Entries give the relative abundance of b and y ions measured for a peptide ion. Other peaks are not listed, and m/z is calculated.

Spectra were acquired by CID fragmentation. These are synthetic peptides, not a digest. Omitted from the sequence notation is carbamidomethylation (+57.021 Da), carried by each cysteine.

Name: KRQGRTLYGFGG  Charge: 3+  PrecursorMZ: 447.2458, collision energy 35
133.061 <3> (y2)
143.105 <1> (b2^2)
207.135 <1> (b3^2)
280.129 <1> (y3)
285.203 <1> (b2)
313.696 <1> (b5^2)
337.151 <1> (y4)
364.220 <1> (b6^2)
413.262 <2> (b3)
420.762 <1> (b7^2)
435.727 <3> (y8^2)
470.283 <1> (b4)
500.214 <1> (y5)
502.293 <5> (b8^2)
528.267 <1> (y10^2)
530.804 <10> (b9^2)
604.338 <100> (b10^2)
606.318 <1> (y11^2)
613.298 <1> (y6)
626.385 <1> (b5)
632.849 <24> (b11^2)
714.346 <1> (y7)
727.432 <1> (b6)
870.447 <1> (y8)
1060.601 <1> (b9)

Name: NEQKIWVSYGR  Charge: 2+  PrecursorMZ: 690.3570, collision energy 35
232.140 <1> (y2)
244.093 <4> (b2)
307.169 <1> (b5^2)
372.151 <11> (b3)
384.195 <1> (y6^2)
395.204 <6> (y3)
400.208 <1> (b6^2)
482.236 <32> (y4)
493.259 <1> (b8^2)
500.246 <10> (b4)
504.785 <2> (y8^2)
568.814 <15> (y9^2)
574.790 <2> (b9^2)
581.304 <25> (y5)
603.301 <2> (b10^2)
613.330 <33> (b5)
633.336 <8> (y10^2)
767.383 <100> (y6)
799.410 <9> (b6)
880.468 <60> (y7)
898.478 <13> (b7)
985.510 <2> (b8)
1008.562 <21> (y8)
1136.621 <6> (y9)
1148.573 <1> (b9)
1205.595 <1> (b10)

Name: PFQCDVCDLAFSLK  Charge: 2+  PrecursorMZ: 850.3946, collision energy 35
245.128 <5> (b2)
260.197 <4> (y2)
347.229 <20> (y3)
373.187 <28> (b3)
397.226 <1> (y7^2)
477.242 <1> (y8^2)
494.297 <29> (y4)
533.218 <10> (b4)
565.334 <40> (y5)
584.289 <1> (y10^2)
648.245 <36> (b5)
664.305 <5> (y11^2)
678.419 <45> (y6)
728.334 <31> (y12^2)
747.313 <21> (b6)
793.445 <30> (y7)
801.868 <17> (y13^2)
907.344 <6> (b7)
953.476 <100> (y8)
1022.371 <29> (b8)
1052.544 <54> (y9)
1135.455 <17> (b9)
1167.571 <54> (y10)
1206.492 <24> (b10)
1327.602 <88> (y11)
1353.560 <12> (b11)
1440.592 <5> (b12)
1455.661 <25> (y12)
1553.676 <2> (b13)
1602.729 <4> (y13)

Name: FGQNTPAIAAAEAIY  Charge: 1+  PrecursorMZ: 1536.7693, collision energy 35
447.199 <1> (b4)
495.245 <10> (y4)
548.246 <4> (b5)
566.282 <3> (y5)
637.319 <1> (y6)
645.299 <2> (b6)
708.356 <4> (y7)
716.336 <6> (b7)
821.440 <7> (y8)
829.420 <30> (b8)
892.477 <9> (y9)
900.457 <25> (b9)
971.495 <22> (b10)
989.530 <24> (y10)
1042.532 <28> (b11)
1090.578 <5> (y11)
1171.574 <60> (b12)
1204.621 <1> (y12)
1242.611 <72> (b13)
1332.679 <8> (y13)
1355.695 <100> (b14)
1389.701 <1> (y14)

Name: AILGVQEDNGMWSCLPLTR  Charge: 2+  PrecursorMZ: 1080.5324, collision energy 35
355.234 <2> (b4)
389.251 <2> (y3)
454.302 <6> (b5)
486.303 <100> (y4)
582.289 <6> (y9^2)
582.361 <6> (b6)
599.388 <25> (y5)
711.404 <6> (b7)
725.334 <1> (y12^2)
759.418 <26> (y6)
826.430 <8> (b8)
846.450 <88> (y7)
853.885 <9> (y14^2)
903.419 <3> (y15^2)
931.930 <13> (y16^2)
940.473 <7> (b9)
988.472 <46> (y17^2)
997.495 <6> (b10)
1032.530 <63> (y8)
1128.535 <14> (b11)
1163.570 <12> (y9)
1220.591 <26> (y10)
1314.615 <24> (b12)
1334.634 <19> (y11)
1401.647 <7> (b13)
1449.661 <20> (y12)
1561.677 <10> (b14)
1578.704 <19> (y13)
1674.761 <36> (b15)
1706.762 <18> (y14)
1771.814 <5> (b16)
1805.831 <1> (y15)
1862.852 <3> (y16)
1884.898 <2> (b17)
1975.936 <1> (y17)
1985.946 <5> (b18)

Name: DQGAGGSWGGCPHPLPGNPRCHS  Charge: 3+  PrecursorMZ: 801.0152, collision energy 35
243.109 <1> (y2)
244.093 <4> (b2)
280.124 <1> (y4^2)
301.114 <8> (b3)
328.650 <1> (y5^2)
372.151 <5> (b4)
403.139 <1> (y3)
414.182 <1> (y7^2)
429.173 <2> (b5)
462.709 <14> (y8^2)
486.194 <2> (b6)
519.251 <1> (y9^2)
559.241 <2> (y4)
567.777 <14> (y10^2)
573.226 <3> (b7)
634.249 <4> (b13^2)
636.307 <4> (y11^2)
656.293 <6> (y5)
682.775 <2> (b14^2)
684.833 <8> (y12^2)
739.318 <8> (b15^2)
759.306 <6> (b8)
770.336 <8> (y6)
787.844 <1> (b16^2)
793.359 <10> (y14^2)
816.327 <1> (b9)
816.355 <1> (b17^2)
821.870 <39> (y15^2)
827.358 <1> (y7)
873.349 <3> (b10)
873.376 <3> (b18^2)
914.910 <37> (y16^2)
924.410 <9> (y8)
958.426 <19> (y17^2)
986.936 <30> (y18^2)
1015.447 <100> (y19^2)
1033.379 <3> (b11)
1037.495 <1> (y9)
1050.966 <17> (y20^2)
1079.968 <92> (b21^2)
1134.547 <6> (y10)
1148.498 <2> (b22^2)
1267.491 <3> (b13)
1271.606 <1> (y11)
1364.544 <1> (b14)
1368.659 <1> (y12)
1477.628 <3> (b15)
1574.681 <1> (b16)